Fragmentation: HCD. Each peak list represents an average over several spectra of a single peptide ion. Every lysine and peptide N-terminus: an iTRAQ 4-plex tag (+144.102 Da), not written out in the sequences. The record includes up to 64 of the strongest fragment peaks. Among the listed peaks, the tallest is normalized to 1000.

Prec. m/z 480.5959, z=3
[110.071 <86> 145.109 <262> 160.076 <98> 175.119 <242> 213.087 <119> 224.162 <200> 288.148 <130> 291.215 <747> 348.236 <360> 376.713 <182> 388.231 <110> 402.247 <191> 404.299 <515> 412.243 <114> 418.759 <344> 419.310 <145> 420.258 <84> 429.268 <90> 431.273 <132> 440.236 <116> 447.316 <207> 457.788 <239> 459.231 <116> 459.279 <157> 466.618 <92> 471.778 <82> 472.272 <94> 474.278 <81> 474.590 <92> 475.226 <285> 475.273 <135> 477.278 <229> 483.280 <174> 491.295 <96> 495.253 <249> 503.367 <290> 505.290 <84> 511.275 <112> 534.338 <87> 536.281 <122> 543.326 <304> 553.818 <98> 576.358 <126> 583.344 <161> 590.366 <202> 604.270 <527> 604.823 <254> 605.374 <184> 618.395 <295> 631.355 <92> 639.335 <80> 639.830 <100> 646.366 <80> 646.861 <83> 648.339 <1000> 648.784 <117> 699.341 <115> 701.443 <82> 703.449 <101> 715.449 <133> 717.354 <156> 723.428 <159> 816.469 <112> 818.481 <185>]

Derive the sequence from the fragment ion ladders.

The neutral mass is 1438.766 Da for the 3+ precursor at m/z 480.5959.

For the y series, read from the C-terminus and start from water plus a proton (19.018):
y1 175.119: +156.101 = R
y2 447.316: +272.197 = K(+144.10)
y3 576.358: +129.042 = E
y4 723.428: +147.070 = F
Spacing between the final y ion and MH+: 716.35 = an unassigned stretch

Here is the b series, read from the N-terminus and starting from a proton (1.007):
b(n) 475.226: +474.219 = an unassigned stretch
b(n) 604.270: +129.044 = E
b(n) 717.354: +113.084 = L/I

What the steps support is <gap 474.219>ELFEKR; they leave the rest open. Each L may be isoleucine.

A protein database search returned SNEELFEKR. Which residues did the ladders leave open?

[+144.1021]-SNE weighs 474.220, for the gap of 474.219.
The whole peptide comes to 1438.766 Da, against 1438.766 measured.

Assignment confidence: 99%
What each peak is: 175.119 y1, 447.316 y2, 224.162 y2++, 576.358 y3, 723.428 y4, 418.759 y5++, 483.280 y6++, 604.823 y8++, 475.226 b3, 604.270 b4, 717.354 b5, 474.278 y6-H2O++, 699.341 b5-H2O, 474.590 precursor-H2O+++, 145.109 tag ion